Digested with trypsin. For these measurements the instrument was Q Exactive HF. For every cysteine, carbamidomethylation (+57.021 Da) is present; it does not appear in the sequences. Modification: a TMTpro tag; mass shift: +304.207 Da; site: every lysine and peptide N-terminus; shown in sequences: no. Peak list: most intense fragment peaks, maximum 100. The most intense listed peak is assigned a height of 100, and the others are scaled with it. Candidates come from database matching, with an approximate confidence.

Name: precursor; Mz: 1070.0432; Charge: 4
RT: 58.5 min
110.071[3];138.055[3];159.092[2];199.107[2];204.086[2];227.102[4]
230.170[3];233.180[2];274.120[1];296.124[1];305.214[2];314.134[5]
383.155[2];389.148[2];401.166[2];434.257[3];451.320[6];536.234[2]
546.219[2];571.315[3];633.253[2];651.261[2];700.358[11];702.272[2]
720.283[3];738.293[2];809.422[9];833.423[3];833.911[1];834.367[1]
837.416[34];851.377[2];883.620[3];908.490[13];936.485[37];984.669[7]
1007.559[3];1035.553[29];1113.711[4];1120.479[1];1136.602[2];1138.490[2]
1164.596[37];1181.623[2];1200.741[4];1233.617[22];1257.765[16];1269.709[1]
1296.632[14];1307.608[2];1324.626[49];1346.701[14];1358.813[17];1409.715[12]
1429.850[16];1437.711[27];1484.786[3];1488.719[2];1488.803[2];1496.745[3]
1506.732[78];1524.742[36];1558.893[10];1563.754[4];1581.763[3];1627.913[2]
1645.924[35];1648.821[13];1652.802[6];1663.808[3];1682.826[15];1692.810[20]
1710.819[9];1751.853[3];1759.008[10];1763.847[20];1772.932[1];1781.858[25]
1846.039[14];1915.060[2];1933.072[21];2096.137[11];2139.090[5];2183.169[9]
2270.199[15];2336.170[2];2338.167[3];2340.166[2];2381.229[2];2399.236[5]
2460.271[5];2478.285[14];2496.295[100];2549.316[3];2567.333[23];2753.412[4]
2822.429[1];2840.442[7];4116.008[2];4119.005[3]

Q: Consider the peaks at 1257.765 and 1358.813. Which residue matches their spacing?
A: The peaks are 101.048 apart, matching threonine (T) with residue mass 101.048.

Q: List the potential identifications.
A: EHEHVVECISWAPESSYSSISEATGSETKK
Estimated probability: 99%

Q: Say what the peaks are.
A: 451.320: y(1) +K | 883.620: y(2) +K | 984.669: y(3) +T | 1113.711: y(4) +E | 1200.741: y(5) +S | 1257.765: y(6) +G | 1358.813: y(7) +T | 1429.850: y(8) +A | 1558.893: y(9) +E | 1645.924: y(10) +S | 1759.008: y(11) +I | 1846.039: y(12) +S | 1933.072: y(13) +S | 2096.137: y(14) +Y | 2183.169: y(15) +S | 2270.199: y(16) +S | 2399.236: y(17) +E | 2496.295: y(18) +P | 2567.333: y(19) +A | 2753.412: y(20) +W | 2840.442: y(21) +S | 434.257: b(1) +E | 571.315: b(2) +H | 700.358: b(3) +E | 837.416: b(4) +H | 936.485: b(5) +V | 1035.553: b(6) +V | 1164.596: b(7) +E | 1324.626: b(8) +C | 1437.711: b(9) +I | 1524.742: b(10) +S | 1710.819: b(11) +W | 1781.858: b(12) +A | 1627.913: y(10)-H2O | 1915.060: y(13)-H2O | 2381.229: y(17)-H2O | 2478.285: y(18)-H2O | 2549.316: y(19)-H2O | 2822.429: y(21)-H2O | 1506.732: b(10)-H2O | 1692.810: b(11)-H2O | 1763.847: b(12)-H2O | 1307.608: b(20)-H2O++ | 809.422: a(4) | 908.490: a(5) | 1007.559: a(6) | 1136.602: a(7) | 1296.632: a(8) | 1409.715: a(9) | 1496.745: a(10) | 1682.826: a(11) | 2139.090: parent++ | 199.107: internal PE-CO | 227.102: internal PE | 274.120: internal CI | 296.124: internal PES-H2O | 314.134: internal PES | 389.148: internal VEC | 401.166: internal PESS | 651.261: internal PESSYS | 110.071: imm H | 159.092: imm W | 305.214: tag ion